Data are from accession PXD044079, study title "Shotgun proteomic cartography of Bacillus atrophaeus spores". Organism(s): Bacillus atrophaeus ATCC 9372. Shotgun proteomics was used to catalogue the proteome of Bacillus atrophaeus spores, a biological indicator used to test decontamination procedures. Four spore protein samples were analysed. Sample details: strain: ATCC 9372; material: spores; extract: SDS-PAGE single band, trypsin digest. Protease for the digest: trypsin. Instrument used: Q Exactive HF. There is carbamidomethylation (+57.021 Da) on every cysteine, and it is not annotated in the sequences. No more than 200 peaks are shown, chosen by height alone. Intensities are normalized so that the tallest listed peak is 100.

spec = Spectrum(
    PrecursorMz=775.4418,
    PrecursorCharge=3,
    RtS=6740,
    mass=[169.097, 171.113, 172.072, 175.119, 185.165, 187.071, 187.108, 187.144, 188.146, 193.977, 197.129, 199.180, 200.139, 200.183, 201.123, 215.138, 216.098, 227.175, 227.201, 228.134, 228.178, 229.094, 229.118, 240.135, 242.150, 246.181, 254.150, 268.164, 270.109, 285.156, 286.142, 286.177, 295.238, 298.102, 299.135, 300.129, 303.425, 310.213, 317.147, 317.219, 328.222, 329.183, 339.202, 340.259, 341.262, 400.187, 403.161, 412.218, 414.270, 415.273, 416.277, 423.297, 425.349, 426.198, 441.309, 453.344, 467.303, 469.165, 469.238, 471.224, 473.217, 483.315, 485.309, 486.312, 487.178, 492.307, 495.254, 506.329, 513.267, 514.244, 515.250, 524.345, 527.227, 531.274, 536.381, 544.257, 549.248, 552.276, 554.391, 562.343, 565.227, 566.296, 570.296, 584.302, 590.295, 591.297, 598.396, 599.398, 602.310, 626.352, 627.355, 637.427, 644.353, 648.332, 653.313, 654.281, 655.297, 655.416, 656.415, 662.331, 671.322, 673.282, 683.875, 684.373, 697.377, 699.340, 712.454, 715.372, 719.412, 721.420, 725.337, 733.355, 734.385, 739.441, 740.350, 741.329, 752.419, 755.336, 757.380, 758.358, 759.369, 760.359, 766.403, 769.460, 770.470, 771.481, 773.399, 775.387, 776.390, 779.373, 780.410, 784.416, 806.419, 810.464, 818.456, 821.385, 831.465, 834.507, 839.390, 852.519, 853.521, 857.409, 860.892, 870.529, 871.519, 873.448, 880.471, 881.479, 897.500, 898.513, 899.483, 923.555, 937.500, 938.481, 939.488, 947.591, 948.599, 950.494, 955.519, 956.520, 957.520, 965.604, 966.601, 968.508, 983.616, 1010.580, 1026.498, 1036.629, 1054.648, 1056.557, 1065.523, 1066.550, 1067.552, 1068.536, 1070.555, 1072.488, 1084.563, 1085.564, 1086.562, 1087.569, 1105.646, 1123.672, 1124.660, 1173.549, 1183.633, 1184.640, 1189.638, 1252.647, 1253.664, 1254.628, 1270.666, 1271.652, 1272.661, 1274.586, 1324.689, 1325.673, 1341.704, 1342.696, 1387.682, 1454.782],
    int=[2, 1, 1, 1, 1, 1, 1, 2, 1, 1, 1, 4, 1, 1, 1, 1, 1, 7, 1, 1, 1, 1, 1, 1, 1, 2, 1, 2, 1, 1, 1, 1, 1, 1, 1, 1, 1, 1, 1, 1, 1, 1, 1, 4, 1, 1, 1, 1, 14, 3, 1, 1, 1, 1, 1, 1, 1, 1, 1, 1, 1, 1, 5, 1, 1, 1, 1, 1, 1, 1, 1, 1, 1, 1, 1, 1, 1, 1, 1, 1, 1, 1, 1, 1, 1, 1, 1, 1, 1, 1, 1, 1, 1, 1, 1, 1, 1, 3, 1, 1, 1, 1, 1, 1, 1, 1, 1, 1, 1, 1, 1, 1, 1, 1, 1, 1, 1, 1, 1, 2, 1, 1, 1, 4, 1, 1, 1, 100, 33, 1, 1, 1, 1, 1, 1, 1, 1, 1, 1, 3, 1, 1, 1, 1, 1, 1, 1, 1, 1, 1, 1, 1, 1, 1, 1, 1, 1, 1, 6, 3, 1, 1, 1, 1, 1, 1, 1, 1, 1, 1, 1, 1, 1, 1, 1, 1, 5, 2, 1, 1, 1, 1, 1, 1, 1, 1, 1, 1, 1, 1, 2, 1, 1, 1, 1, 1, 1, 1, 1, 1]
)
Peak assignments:
y4 414.270
b2 227.175
y10 955.519
y11 1084.563
y5 485.309
b3 340.259
a2 199.180
y8 769.460
y7 655.416
y10 isotope 956.520
y4 isotope 415.273
b9-H2O 852.519
y11 isotope 1085.564
int(LT-CO) 187.144
y2 246.181
y13 1270.666
int(AP) 169.097
int(PAV) 268.164
int(LT) 215.138
b10-H2O 965.604
y11-H2O 1066.550
y11-H2O isotope 1067.552
b9 870.529
y7 isotope 656.415
y8 isotope 770.470
b9-H2O isotope 853.521
y14 1341.704
y6 598.396
y5 isotope 486.312
y12 1183.633
int(VE) 229.118
b12-H2O 1123.672
b2 isotope 228.178
b3 isotope 341.262
b4 453.344
y11 2nd isotope 1086.562
int(VE-CO) 201.123
int(TGG) 216.098
int(LLT-H2O) 310.213
y14 isotope 1342.696
b6-H2O 637.427
b10-H2O isotope 966.601
y10 2nd isotope 957.520
b5 554.391
int(EG) 187.071
int(APA) 240.135
int(SV) 187.108
b11-H2O 1036.629
y14-NH3 1324.689
y9-NH3 881.479
int(GL) 171.113
int(TIA) 286.177
int(NGL) 285.156
int(GLAP) 339.202
b10 983.616
y3 317.219
y10-H2O 937.500
int(LLLT) 441.309
int(GGTI) 329.183
int(LLT) 328.222
b5-H2O 536.381
a4 425.349
int(LT-H2O) 197.129
y12 isotope 1184.640
b11 1054.648
y13-H2O 1252.647
y6 isotope 599.398
a2 isotope 200.183
int(NG) 172.072
y15 1454.782
y4 2nd isotope 416.277
y11 3rd isotope 1087.569
int(TTGG) 317.147
int(GLA) 242.150
int(LT-CO) isotope 188.146
b7 712.454
int(VEG) 286.142
Match: LLLLTTGGTIASVEGENGLAPAVK - confident
Mods: none | Formula: C103H178N26O34 | Monoisotopic mass: 2323.2999 Da | Mass error: +1.6 ppm | Intensity explained: 37% | Order not shown by the fragments: T6-G7, G8-T9, G15-E16, V23-K24